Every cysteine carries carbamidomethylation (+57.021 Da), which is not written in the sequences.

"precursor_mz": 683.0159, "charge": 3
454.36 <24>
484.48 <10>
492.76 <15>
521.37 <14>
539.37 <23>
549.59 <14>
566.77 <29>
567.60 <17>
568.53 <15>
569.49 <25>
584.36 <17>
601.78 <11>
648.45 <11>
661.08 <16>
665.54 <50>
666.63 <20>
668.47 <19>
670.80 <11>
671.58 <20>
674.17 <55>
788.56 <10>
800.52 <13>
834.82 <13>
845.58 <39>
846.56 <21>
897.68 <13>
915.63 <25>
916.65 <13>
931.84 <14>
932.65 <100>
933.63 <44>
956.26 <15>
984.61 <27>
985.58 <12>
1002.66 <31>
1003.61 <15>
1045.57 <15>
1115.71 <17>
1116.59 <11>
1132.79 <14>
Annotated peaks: y3 454.36, b5-H2O 521.37, b5 539.37, b10-H2O²⁺ 549.59, y4 569.49, b11²⁺ 601.78, y5-NH3 665.54, y5-NH3+i 666.63, b6-H2O 668.47, b14-H2O²⁺ 788.56, b7 800.52, y6 845.58, y6+i 846.56, b8 or y7-NH3 915.63, y7 932.65, y7+i 933.63, b9-H2O 984.61, b9-H2O+i 985.58, b9 1002.66, b9+i 1003.61, b10 1115.71, b10+i 1116.59, y9 1132.79
Match: R[+10.0083]VDGTFNDSLSYLDYK[+8.0142]K[+8.0142] (99%)
PTMs: a heavy SILAC label on R1, a heavy SILAC label on K16 and a heavy SILAC label on K17; Monoisotopic mass: 2046.0268 Da; Precursor error: -0.5 ppm; Bond coverage: 8 of 16; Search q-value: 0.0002; Taxon: Staphylococcus aureus; Order not fixed by the main ion series: R1-T5, F6-N7, Y12-L13, Y15-K17

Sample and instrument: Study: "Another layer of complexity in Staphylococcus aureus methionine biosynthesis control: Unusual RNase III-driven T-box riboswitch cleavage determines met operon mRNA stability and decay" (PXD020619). Sample: Staphylococcus aureus subsp. aureus str. Newman. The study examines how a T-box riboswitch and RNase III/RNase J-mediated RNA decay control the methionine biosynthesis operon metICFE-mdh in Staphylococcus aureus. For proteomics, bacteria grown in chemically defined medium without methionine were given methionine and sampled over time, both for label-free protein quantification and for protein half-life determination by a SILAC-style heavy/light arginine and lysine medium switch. Experimental condition: strain: Newman; material: cells; medium: chemically defined medium without methionine; treatment: methionine addition after methionine deprivation; dose: 10 mM methionine. The peptides come from proteins digested with trypsin. The fragment scans are low resolution (about ±0.5 m/z).